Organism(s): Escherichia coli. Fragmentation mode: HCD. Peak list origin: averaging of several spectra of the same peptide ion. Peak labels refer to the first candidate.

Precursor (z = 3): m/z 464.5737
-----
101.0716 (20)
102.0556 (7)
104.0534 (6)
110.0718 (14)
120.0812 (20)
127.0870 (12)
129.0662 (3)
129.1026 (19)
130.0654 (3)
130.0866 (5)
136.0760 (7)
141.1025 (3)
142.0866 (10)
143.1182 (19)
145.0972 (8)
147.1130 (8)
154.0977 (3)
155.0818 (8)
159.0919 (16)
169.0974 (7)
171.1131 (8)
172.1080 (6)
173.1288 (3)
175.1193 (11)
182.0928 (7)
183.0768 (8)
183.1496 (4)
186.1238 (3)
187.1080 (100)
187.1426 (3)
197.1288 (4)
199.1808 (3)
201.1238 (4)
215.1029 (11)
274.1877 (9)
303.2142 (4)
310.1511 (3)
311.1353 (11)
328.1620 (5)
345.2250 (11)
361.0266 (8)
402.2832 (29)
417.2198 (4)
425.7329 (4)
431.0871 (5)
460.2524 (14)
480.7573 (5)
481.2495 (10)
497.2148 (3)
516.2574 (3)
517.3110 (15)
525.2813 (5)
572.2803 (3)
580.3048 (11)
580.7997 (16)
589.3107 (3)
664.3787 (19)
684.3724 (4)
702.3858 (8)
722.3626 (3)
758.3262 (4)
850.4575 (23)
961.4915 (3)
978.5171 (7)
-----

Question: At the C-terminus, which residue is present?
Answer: K, lysine.

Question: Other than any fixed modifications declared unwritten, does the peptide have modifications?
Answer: Negative.

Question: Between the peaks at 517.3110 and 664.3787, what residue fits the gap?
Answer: The interval measures 147.0677 and matches phenylalanine (F), residue mass 147.0684.

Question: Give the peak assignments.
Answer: y1 at 147.1130, y2 at 303.2142, y3 at 402.2832, y4 at 517.3110, y5 at 664.3787, y6 at 850.4575, y6²⁺ at 425.7329, y7 at 978.5171, y8²⁺ at 525.2813, y9²⁺ at 589.3107, b2 at 215.1029, y1-H2O at 129.1026, y1-NH3 at 130.0866, y6-NH3²⁺ at 417.2198, y7-NH3 at 961.4915, y7-H2O²⁺ at 480.7573, y7-NH3²⁺ at 481.2495, y9-H2O²⁺ at 580.3048, y9-NH3²⁺ at 580.7997, a2 at 187.1080, internal QAQ at 328.1620, imm(Q) at 101.0716, imm(F) at 120.0812, imm(W) at 159.0919

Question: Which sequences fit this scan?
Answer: DVQAQWFDVRK, probability 0.99

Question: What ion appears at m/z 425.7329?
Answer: m/z 425.7329 is y6²⁺: the last 6 residues (WFDVRK), charge 2+.

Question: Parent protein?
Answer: Lysine-sensitive aspartokinase 3 (lysC, P08660), residues 134 to 144.